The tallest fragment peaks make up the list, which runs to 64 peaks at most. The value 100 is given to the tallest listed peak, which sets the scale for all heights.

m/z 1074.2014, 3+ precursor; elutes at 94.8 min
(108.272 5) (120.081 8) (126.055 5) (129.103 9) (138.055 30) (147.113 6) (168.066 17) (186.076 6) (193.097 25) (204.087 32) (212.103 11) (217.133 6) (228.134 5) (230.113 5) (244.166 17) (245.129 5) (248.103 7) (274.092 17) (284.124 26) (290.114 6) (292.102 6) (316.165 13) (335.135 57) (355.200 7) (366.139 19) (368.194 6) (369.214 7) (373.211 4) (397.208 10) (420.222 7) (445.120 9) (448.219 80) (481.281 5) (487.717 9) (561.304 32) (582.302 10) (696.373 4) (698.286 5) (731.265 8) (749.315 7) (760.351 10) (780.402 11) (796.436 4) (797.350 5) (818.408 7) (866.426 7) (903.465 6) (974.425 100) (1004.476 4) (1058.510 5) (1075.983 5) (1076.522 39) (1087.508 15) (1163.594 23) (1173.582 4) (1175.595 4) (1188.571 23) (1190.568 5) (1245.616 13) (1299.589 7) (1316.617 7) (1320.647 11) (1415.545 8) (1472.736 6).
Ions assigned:
ion	m/z
y1 +K	147.113
y2 +P	244.166
y3 +E	373.211
y6 +TC[+57.0215]D	749.315
y8 +PQ	974.425
y8²⁺	487.717
y9 +L	1087.508
y11 +QT	1316.617
b2 +[+57.0215]-YN	335.135
b3 +I	448.219
b4 +L	561.304
b9	1173.582
b10 +F	1320.647
b13²⁺ +PFA	818.408
b15²⁺ +LG	903.465
y1-H2O	129.103
y3-H2O	355.200
y11-NH3	1299.589
a1	193.097
a3	420.222
internal QT-H2O	212.103
internal FP-CO	217.133
internal NI	228.134
internal QT	230.113
internal FP	245.129
internal PFA	316.165
internal PQTC[+57.0215]DE	731.265
internal PEKEEF	760.351
imm. F	120.081
ID: [+57.0215]-YNILPEKEEFPFALGVQTLPQTC[+57.0215]DEPK (fair)

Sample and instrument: Sample organism: Homo sapiens. Sample conditions: material: blood plasma; clinical group: intubated premature infant with lung injury. The digestion used trypsin. For these measurements the instrument was Q Exactive and fragmentation was done by HCD.